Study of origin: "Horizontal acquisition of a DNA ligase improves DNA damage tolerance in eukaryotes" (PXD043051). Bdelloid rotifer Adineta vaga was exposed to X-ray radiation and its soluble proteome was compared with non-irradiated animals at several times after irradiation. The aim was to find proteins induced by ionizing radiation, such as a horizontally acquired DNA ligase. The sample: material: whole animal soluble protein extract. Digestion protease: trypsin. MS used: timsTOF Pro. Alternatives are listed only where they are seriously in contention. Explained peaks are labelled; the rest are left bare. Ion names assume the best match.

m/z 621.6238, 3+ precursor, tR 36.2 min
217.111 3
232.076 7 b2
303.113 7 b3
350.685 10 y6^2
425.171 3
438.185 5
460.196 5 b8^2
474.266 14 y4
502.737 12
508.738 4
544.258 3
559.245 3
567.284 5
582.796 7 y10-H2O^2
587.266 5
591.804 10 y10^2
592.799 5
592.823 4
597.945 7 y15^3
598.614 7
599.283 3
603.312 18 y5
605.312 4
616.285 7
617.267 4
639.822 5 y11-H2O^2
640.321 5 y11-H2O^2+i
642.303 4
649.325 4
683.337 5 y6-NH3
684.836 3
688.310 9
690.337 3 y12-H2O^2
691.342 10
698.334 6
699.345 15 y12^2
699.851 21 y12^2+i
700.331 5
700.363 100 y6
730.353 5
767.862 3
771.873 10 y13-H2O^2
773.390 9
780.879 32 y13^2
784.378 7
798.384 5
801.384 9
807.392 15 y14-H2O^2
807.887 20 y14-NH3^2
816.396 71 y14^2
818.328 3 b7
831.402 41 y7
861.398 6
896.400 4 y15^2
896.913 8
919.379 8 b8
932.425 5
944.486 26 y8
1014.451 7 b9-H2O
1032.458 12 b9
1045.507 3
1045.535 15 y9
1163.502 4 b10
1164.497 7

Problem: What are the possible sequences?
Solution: AC[Carbamidomethyl]AYTNHTLMPEAVER
P(correct): 0.99